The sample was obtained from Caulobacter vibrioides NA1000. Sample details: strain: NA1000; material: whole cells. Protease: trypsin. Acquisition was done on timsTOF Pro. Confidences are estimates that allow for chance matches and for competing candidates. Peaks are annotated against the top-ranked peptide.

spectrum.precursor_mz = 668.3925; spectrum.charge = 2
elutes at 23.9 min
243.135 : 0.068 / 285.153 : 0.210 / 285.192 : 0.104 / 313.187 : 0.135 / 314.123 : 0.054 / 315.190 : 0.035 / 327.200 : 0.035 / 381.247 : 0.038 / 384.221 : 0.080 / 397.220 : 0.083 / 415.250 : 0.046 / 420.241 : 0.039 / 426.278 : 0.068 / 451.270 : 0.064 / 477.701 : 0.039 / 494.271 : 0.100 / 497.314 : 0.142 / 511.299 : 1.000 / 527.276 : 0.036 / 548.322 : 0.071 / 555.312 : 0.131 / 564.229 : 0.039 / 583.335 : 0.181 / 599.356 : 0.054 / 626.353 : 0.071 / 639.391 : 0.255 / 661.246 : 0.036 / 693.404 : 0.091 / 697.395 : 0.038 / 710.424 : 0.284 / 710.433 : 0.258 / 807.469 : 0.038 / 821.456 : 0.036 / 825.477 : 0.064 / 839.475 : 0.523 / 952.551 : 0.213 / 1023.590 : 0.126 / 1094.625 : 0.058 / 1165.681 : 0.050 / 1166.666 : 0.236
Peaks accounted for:
| m/z | ion |
|---|---|
| 511.30 | y5 |
| 639.39 | y6 +K |
| 710.43 | y7 +A |
| 839.48 | y8 +E |
| 420.24 | y8²⁺ |
| 952.55 | y9 +L |
| 1023.59 | y10 +A |
| 1094.63 | y11 +A |
| 1165.68 | y12 +A |
| 583.34 | y12²⁺ |
| 313.19 | b4 |
| 384.22 | b5 +A |
| 497.31 | b6 +L |
| 626.35 | b7 +E |
| 697.40 | b8 +A |
| 825.48 | b9 +K |
| 397.22 | y4-NH3 |
| 494.27 | y5-NH3 |
| 693.40 | y7-NH3 |
| 821.46 | y8-H2O |
| 807.47 | b9-H2O |
| 285.19 | a4 |
| 243.14 | internal LE |
| 327.20 | internal AAAL |
Likeliest peptide: AVAAALEAKPPAAR, 99%
PTMs: none
Elemental formula: C59H102N18O17
Theoretical neutral mass: 1334.7670 Da
Precursor mass error: +2.6 ppm
Intensity explained: 72%
Bond coverage: 8 of 13
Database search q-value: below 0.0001
Protein match: Triosephosphate isomerase (tpiA, Q9A733)
Protein's organism: Caulobacter vibrioides
Measured neutral mass: 1334.770 Da
Residues whose order the peaks leave open: A1-V2, P10-R14